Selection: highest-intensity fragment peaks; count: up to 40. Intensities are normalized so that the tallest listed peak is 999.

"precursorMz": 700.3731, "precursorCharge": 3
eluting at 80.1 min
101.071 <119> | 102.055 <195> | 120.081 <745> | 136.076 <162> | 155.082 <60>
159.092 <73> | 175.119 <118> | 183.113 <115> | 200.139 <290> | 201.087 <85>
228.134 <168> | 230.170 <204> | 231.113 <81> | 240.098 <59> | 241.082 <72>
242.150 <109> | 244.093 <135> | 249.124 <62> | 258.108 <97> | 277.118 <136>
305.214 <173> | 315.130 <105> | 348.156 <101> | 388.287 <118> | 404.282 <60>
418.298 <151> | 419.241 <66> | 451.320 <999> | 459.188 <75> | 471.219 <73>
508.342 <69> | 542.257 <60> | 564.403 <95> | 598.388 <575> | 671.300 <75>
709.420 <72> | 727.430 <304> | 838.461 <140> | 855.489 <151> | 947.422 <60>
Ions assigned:
* 451.320 = y_1
* 120.081 = imm(F)
* 598.388 = y_2
* 727.430 = y_3
* 200.139 = a_2
* 102.055 = imm(E)
* 305.214 = intact tag
* 228.134 = b_2
* 855.489 = y_4
* 838.461 = y_4-17
* 277.118 = int EF
* 244.093 = int NE
* 101.071 = imm(Q)
* 242.150 = int LQ
* 315.130 = int NEA
* 348.156 = int AEF
* 258.108 = int QE
* 201.087 = int EA
* 671.300 = b_6
* 471.219 = b_4
* 709.420 = y_3-18
* 419.241 = y_4-18^2
* 249.124 = int EF-28
* 542.257 = b_5
* 240.098 = int QE-18
What it could be:
  NLNEAEFEALLQEFK[TMTpro] - 99%
Calculated mass: 2098.0907 Da; Matched intensity: 77%; Bond coverage: 8 of 14; Order not shown by the fragments: N1-L2, N3-E4, F7-L11

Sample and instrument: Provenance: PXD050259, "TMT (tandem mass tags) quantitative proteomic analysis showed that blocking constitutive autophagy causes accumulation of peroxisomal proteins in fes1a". The sample comes from Arabidopsis thaliana. Experimental condition: material: seedlings; medium: MS solid medium. For digestion, trypsin was used. Instrument used: Q Exactive HF. Fragmentation used: HCD.